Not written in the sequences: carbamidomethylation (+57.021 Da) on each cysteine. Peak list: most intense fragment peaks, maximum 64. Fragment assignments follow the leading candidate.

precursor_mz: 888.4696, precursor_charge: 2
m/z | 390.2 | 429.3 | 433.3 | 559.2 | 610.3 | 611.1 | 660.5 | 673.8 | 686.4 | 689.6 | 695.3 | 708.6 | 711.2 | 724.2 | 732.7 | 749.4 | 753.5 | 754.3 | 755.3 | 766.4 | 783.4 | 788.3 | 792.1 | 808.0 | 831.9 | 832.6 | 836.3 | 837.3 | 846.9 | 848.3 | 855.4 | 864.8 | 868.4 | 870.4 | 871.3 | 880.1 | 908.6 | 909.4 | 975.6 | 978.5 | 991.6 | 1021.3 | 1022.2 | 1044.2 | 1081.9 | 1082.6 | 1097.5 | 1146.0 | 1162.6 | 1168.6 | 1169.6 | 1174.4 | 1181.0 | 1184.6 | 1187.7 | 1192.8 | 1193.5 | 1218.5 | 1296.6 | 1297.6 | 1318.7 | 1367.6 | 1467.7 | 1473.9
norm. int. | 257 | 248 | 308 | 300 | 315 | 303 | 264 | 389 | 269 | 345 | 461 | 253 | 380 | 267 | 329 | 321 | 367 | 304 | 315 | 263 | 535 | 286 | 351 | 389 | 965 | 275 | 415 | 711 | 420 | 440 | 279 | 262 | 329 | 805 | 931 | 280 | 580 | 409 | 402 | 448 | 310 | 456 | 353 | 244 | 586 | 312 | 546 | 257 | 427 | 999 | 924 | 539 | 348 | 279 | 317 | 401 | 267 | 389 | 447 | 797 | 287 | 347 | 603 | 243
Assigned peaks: {"y3": 433.3, "y5": 695.3, "y6": 766.4, "y7": 837.3, "y8": 908.6, "y9": 1021.3, "y10": 1168.6, "y11": 1296.6, "y14(2+)": 783.4, "y15(2+)": 831.9, "b7": 755.3, "b8": 868.4, "y8 iso1": 909.4, "y9 iso1": 1022.2, "y10 iso1": 1169.6}
Candidates, best first:
- LPVGLQFIAAAFDEER (confidence 99%)
Modified residues: none
Calculated mass: 1774.9254 Da
Intensity explained: 30%
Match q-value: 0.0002
Organism: Ceratopteris richardii
Measured neutral mass: 1774.925 Da

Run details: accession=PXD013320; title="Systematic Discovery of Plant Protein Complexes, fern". Sample origin: Ceratopteris richardii. Conditions of this sample: run type: fraction series; material: frond extract; extract: native extract, size exclusion chromatography. Digestion was done with trypsin. Instrument = Orbitrap Fusion. Fragments were measured at unit resolution, so match them within 0.5 m/z.